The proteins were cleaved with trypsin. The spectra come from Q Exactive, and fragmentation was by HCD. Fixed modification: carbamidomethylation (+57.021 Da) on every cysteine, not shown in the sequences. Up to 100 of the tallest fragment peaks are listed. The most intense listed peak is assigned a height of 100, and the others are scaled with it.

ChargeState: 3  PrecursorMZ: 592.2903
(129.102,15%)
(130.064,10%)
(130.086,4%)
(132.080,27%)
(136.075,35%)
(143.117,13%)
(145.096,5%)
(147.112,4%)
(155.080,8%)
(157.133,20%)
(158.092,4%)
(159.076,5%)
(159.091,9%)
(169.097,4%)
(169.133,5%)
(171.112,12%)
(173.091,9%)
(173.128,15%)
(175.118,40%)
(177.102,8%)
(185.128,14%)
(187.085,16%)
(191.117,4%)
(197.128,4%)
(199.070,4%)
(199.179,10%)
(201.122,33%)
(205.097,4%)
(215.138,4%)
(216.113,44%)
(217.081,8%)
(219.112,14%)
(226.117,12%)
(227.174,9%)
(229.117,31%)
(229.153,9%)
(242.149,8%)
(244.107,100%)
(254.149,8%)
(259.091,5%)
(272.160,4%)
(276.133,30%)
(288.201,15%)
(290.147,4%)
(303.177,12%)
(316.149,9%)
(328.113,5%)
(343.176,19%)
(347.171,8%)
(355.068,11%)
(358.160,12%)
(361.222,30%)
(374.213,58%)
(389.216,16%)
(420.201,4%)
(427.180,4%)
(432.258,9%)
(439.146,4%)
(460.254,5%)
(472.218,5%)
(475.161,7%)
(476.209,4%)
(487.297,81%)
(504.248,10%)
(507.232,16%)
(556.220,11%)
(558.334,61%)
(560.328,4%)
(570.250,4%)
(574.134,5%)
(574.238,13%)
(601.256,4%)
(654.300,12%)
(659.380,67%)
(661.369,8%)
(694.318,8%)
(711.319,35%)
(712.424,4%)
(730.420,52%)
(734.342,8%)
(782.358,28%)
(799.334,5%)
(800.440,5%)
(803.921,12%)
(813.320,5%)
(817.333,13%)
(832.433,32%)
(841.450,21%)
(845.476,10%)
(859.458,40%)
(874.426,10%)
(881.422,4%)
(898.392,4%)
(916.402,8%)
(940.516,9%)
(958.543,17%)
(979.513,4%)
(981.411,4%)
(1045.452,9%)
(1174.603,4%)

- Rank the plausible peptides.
  GWVEESEVEATALAQR
Confidence: secure, 99%
Other possibilities: none

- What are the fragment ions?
  145.096 = int(AT-CO), 155.080 = int(AT-H2O), 157.133 = int(AL-CO), 158.092 = y1-NH3, 159.091 = imm W, 173.091 = int(AT), 175.118 = y1, 185.128 = int(AL), 199.070 = int(ES-H2O), 201.122 = int(VE-CO), 216.113 = a2, 217.081 = int(ES), 229.117 = int(VE), 244.107 = b2, 259.091 = int(EE), 303.177 = y2, 316.149 = int(SEV), 343.176 = b3, 358.160 = int(VEE), 374.213 = y3, 472.218 = b4, 487.297 = y4, 558.334 = y5, 601.256 = b5, 659.380 = y6, 730.420 = y7, 817.333 = b7, 841.450 = y8-H2O, 859.458 = y8, 898.392 = b8-H2O, 916.402 = b8, 940.516 = y9-H2O, 1045.452 = b9, 1174.603 = y11

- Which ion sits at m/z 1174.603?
  Peak m/z 1174.603 -> y11: the last 11 residues (SEVEATALAQR), charge 1+.

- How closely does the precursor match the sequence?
  Using the theoretical m/z of 592.2917, one obtains an error of -2.4 ppm.

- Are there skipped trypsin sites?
  Count: 0.